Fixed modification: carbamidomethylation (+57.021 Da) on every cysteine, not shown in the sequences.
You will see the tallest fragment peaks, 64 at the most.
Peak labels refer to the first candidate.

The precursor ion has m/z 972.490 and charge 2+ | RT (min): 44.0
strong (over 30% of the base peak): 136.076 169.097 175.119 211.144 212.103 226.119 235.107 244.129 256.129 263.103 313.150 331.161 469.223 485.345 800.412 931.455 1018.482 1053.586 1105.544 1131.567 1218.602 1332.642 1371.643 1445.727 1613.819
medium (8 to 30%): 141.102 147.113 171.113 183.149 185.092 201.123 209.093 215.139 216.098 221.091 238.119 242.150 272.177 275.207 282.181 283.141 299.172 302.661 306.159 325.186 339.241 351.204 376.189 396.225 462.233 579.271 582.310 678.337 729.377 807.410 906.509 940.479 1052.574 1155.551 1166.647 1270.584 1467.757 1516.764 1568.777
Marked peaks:
y(11)+: 1332.64
y(8)+: 1018.48
internal-PA: 169.10
y(10)+: 1218.60
y(14)+: 1613.82
b(2)+: 244.13
b(2)-H2O+: 226.12
imm(Y): 136.08
y(9)+: 1131.57
y(1)+: 175.12
y(7)+: 931.46
internal-SPA: 256.13
y(6)+: 800.41
y(12)+: 1445.73
b(3)+: 331.16
b(3)-H2O+: 313.15
y(3)+: 469.22
internal-PAL: 282.18
internal-PA-CO: 141.10
y(5)+: 729.38
internal-SP: 185.09
internal-PALN: 396.23
y(14)++: 807.41
y(13)+: 1516.76
y(4)+: 582.31
internal-SPA-H2O: 238.12
internal-ALN: 299.17
internal-SL: 201.12
y(2)+: 306.16
Top candidate: DKSPALNSLSMAFIYMR (prob. 99%)
PTMs: none | Chemical formula: C86H138N22O25S2 | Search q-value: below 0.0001 | Species: Echinococcus multilocularis

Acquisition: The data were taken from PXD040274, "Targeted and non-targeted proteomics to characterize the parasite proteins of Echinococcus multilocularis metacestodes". The material is from Echinococcus multilocularis. Experimental condition: material: metacestode vesicle tissue; method: nanoLC C18, Q Exactive, data-dependent label-free. Protein digestion was performed with trypsin. Fragmentation was carried out by HCD.